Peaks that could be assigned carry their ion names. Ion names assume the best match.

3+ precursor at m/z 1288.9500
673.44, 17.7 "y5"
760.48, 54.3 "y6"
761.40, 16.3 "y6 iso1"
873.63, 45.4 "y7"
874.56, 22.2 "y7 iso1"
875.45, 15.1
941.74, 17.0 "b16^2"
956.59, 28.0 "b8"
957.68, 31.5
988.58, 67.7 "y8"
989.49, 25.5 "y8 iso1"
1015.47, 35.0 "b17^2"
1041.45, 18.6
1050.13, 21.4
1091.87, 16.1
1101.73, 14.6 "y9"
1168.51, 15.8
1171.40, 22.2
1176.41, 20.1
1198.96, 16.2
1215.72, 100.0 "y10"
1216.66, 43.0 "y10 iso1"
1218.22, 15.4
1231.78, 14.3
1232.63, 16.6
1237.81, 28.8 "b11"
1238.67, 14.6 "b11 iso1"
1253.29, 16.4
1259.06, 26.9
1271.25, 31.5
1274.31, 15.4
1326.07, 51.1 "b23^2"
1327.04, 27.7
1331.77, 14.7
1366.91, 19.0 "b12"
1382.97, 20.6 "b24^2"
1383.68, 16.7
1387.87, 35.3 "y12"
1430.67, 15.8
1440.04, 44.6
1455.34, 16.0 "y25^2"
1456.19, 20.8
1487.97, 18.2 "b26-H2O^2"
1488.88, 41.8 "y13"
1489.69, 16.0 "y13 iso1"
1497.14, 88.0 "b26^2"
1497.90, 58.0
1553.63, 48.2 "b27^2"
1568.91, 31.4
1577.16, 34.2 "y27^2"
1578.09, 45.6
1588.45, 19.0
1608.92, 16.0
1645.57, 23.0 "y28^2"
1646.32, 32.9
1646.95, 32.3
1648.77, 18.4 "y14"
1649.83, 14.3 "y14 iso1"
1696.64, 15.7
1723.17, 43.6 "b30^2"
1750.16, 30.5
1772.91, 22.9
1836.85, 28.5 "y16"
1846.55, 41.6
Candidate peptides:
1) TYVLVHSRPLAELQC[+57.0215]NFSTC[+57.0215]TGDNIDISHDVFR [near certain]
Share of listed intensity explained: 57%; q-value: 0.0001; From protein: Uncharacterized protein (Tb08.5H5.160, Q57UK9); Position in protein: 109-141

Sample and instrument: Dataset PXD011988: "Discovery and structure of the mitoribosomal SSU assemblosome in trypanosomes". This sample is of Trypanosoma brucei brucei TREU927 origin. Conditions of this sample: strain: TREU927; material: affinity-purified mitoribosomal small subunit assembly intermediate. The proteins underwent trypsin digestion. Spectrometer: LTQ Orbitrap Elite. Fragments were measured at unit resolution, so match them within 0.5 m/z.